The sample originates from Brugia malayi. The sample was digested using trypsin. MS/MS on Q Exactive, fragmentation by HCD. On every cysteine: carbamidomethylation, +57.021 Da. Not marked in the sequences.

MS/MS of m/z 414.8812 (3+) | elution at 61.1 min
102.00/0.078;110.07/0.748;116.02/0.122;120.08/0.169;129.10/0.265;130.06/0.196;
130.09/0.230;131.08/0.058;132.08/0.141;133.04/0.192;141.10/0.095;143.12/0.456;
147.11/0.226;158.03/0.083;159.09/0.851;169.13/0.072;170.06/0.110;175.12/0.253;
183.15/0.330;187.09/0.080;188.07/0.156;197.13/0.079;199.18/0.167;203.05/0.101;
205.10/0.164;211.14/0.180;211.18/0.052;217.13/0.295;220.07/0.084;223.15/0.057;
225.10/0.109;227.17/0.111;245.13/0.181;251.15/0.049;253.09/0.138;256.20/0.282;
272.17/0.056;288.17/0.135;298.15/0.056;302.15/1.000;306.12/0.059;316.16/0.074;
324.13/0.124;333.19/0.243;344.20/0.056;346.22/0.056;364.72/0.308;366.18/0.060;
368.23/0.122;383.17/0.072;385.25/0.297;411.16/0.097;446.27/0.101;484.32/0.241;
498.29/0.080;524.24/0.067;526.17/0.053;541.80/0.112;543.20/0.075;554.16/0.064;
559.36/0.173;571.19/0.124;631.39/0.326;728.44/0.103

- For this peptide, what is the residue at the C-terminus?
  Lysine, K.

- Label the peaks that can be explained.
  immonium H = 110.07, y1-18 = 129.10, y1-17 = 130.09, a1 = 133.04, y1 = 147.11, immonium W = 159.09, a2 = 220.07, y2-17 = 316.16, int ADH = 324.13, y2 = 333.19, int DHI = 366.18, int SADH = 411.16, y3 = 446.27, y8^2 = 498.29, y9^2 = 541.80, a5 = 543.20, y4 = 559.36, b5 = 571.19

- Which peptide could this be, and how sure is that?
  {"CSADHILLWK": "confident"}
Likely also present: VPFVPIR (2+, m/z 414.26): y1 = 175.12, b2 = 197.13, b3 = 344.20, y3 = 385.25, y4 = 484.32, y5 = 631.39, y6 = 728.44